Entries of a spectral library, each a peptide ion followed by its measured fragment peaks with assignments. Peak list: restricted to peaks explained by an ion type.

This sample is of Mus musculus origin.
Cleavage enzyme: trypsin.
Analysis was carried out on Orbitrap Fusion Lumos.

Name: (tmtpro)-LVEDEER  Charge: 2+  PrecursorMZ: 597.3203
<peaks>
890.477 / 13 = b5
776.341 / 12 = y6
761.435 / 32 = b4
646.409 / 11 = b3
548.230 / 31 = y4
531.203 / 8 = y4-17
517.366 / 20 = b2
433.203 / 91 = y3
418.298 / 40 = b1
415.193 / 9 = y3-18
390.303 / 14 = a1
374.119 / 8 = internal EDE
305.214 / 30 = intact tag
304.161 / 77 = y2
287.135 / 11 = y2-17
245.076 / 10 = internal ED
175.119 / 100 = y1
158.092 / 20 = y1-17
</peaks>
Estimated probability: 0.99

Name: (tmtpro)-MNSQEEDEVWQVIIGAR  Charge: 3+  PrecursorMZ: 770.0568
<peaks>
1366.607 / 39 = b9
1267.539 / 86 = b8
1138.498 / 65 = b7
1041.618 / 46 = y9
1023.471 / 39 = b6
942.550 / 82 = y8
894.429 / 81 = b5
765.386 / 85 = b4
756.472 / 100 = y7
739.446 / 33 = y7-17
637.328 / 59 = b3
628.413 / 84 = y6
550.297 / 79 = b2
529.345 / 71 = y5
436.254 / 69 = b1
416.261 / 55 = y4
414.214 / 33 = internal VWQ
315.145 / 41 = internal WQ
305.214 / 49 = intact tag
303.177 / 56 = y3
175.119 / 59 = y1
159.091 / 94 = imm W
</peaks>
Estimated probability: 0.99